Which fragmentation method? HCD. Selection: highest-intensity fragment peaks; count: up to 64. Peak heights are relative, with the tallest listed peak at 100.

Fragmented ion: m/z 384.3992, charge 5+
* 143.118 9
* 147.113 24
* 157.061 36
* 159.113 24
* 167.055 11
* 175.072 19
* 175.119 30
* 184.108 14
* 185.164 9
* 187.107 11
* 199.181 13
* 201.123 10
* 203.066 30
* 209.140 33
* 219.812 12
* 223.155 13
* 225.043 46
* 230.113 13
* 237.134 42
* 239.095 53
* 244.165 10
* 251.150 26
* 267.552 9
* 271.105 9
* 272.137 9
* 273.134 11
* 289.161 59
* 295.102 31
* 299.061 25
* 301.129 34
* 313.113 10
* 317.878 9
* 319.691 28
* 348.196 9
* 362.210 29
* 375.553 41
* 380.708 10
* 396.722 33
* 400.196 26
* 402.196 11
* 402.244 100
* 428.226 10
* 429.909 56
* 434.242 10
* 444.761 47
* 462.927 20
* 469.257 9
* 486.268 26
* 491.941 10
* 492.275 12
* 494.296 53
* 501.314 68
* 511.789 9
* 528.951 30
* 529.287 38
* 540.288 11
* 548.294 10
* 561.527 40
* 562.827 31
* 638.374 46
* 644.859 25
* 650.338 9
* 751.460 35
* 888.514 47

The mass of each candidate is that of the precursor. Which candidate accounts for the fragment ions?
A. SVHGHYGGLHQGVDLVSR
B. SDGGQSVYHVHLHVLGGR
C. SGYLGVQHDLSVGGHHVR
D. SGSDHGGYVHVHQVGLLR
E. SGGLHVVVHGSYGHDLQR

Candidate B. Per candidate, the matched b and y ions number 2 for A, 16 for B, 1 for C, 2 for D and 1 for E.

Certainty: 99%
Ions assigned: 175.12 (y1 +R), 289.16 (y3 +GG), 402.24 (y4 +L), 501.31 (y5 +V), 638.37 (y6 +H), 319.69 (y6^2+), 751.46 (y7 +L), 888.51 (y8 +H), 444.76 (y8^2+), 494.30 (y9^2+ +V), 562.83 (y10^2+ +H), 375.55 (y10^3+), 429.91 (y11^3+ +Y), 462.93 (y12^3+ +V), 491.94 (y13^3+ +S), 203.07 (b2 +SD), 272.14 (y3-NH3), 175.07 (a2), 159.11 (internal-SV-CO), 187.11 (internal-SV), 209.14 (internal-HV-CO), 223.16 (internal-HL-CO), 237.13 (internal-HV), 251.15 (internal-HL), 273.13 (internal-YH-CO), 301.13 (internal-YH), 400.20 (internal-VYH), 492.28 (y13^3+ isotope)